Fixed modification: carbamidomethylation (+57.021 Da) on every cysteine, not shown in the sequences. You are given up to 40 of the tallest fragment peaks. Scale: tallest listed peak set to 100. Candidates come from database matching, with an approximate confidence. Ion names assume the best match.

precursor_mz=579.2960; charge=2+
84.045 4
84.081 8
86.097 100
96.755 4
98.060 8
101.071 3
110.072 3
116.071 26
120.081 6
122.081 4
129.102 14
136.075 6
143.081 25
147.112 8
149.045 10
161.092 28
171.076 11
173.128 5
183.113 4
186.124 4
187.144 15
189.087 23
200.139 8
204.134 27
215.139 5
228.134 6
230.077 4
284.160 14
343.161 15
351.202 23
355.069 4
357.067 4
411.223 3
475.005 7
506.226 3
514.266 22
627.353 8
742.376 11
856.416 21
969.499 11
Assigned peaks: 84.081 imm K-17; 86.097 imm L/I; 120.081 imm F; 129.102 y1-18; 136.075 imm Y; 147.112 y1; 161.092 a2; 171.076 b2-18; 186.124 y2-18; 187.144 int TL-28; 189.087 b2; 200.139 int LN-28; 204.134 y2; 215.139 int TL; 228.134 int LN; 230.077 int ND; 284.160 b3-18; 343.161 int LND; 351.202 y3; 506.226 int NDIY; 514.266 y4; 627.353 y5; 742.376 y6; 856.416 y7; 969.499 y8
Peptide: STLNDIYFGK
Confidence: 0.99
Could also be: none close
Mods: none
Calculated monoisotopic mass: 1156.5764 Da
Mass error: +0.9 ppm
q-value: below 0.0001
Residues the ladder does not order: S1-T2

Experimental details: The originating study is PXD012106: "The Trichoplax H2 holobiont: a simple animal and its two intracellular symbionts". The sample under study is from Trichoplax sp. H2. Conditions of this sample: material: whole animals. Enzyme used for proteolysis: trypsin. Recorded with HCD fragmentation (instrument: Q Exactive).